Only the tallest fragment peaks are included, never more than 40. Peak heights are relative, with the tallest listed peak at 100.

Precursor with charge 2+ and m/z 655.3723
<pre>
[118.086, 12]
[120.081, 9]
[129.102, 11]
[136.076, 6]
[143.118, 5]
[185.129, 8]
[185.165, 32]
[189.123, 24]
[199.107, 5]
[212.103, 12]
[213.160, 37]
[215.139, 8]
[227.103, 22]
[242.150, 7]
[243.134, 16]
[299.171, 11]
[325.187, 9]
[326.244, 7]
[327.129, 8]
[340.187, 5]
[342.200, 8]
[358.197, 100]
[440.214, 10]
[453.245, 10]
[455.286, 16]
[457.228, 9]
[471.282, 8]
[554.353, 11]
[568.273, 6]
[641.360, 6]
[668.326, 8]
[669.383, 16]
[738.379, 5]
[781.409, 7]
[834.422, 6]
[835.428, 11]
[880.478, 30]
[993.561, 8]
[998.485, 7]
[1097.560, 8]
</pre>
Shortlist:
  LVLEVDPNIQAV 99%
Molecular formula: C59H100N14O19 | Monoisotopic mass: 1308.7289 Da | Precursor mass error: +0.9 ppm | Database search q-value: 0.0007 | Protein: Keratin, type II cytoskeletal 8 (KRT8, P05787) | Protein positions: 76-87 | Precursor neutral mass: 1308.730 Da | Order taken from the database: L1-V2, P7-N8
Identified fragments: [(213.160, "b2"), (185.165, "a2"), (880.478, "b8"), (189.123, "y2"), (669.383, "b6"), (455.286, "b4"), (118.086, "y1"), (299.171, "y3-18"), (554.353, "b5"), (453.245, "PNIQ internal"), (440.214, "DPNI internal"), (457.228, "LEVD internal"), (325.187, "PNI internal"), (993.561, "b9"), (342.200, "VLE internal"), (327.129, "DPN internal"), (326.244, "b3"), (641.360, "y6"), (738.379, "y7-18")]

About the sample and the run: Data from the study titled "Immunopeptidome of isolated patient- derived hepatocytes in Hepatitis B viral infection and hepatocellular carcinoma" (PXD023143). Source species: Homo sapiens. The sample: extract: HLA-I bound peptides (immunoprecipitation). Data were acquired on peptides that had not been treated with a protease. Spectra from Orbitrap Fusion Lumos, fragmentation method HCD.